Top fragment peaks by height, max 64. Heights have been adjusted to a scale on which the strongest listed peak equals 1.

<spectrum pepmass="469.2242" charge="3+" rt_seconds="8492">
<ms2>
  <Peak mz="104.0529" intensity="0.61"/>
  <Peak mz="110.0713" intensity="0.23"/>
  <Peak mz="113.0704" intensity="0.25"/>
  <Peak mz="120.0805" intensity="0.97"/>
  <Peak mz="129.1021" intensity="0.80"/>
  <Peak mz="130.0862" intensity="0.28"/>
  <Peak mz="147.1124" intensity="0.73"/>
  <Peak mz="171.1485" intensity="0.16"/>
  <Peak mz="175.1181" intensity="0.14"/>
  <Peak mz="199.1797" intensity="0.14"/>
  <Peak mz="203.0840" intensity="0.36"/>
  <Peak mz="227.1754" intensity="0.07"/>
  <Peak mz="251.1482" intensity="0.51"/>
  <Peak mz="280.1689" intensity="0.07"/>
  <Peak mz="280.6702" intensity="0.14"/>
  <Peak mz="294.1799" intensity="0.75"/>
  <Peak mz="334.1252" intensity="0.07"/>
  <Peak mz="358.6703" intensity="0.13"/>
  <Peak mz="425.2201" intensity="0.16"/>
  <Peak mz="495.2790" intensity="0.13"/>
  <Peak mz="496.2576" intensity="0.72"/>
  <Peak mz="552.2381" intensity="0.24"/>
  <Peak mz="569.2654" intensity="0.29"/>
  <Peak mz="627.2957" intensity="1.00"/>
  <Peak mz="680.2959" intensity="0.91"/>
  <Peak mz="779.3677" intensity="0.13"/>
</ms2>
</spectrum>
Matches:
1. LHEGDQVMAMFK | very high
Mods: none | Calculated monoisotopic mass: 1404.6530 Da | Mass error: -1.6 ppm | Matched intensity: 85% | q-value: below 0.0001 | Taxon: Pseudomonas putida | Neutral mass: 1404.651 Da | Order not shown by the fragments: L1-H2, E3-D5
Peak assignments: {"147.1124": "y1", "294.1799": "y2", "425.2201": "y3", "496.2576": "y4", "627.2957": "y5", "251.1482": "b2", "552.2381": "b5", "680.2959": "b6", "779.3677": "b7", "129.1021": "y1-H2O", "130.0862": "y1-NH3", "203.0840": "int MA", "334.1252": "int MAM", "104.0529": "imm(M)", "110.0713": "imm(H)", "120.0805": "imm(F)"}

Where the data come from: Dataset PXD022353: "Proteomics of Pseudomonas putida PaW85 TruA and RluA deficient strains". The sample material stems from Pseudomonas putida KT2440. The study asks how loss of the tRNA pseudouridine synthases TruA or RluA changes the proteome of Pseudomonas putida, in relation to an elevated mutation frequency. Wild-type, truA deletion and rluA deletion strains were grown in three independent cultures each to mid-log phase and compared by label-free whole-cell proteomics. Protease for the digest: trypsin. The peptides were measured on LTQ Orbitrap XL.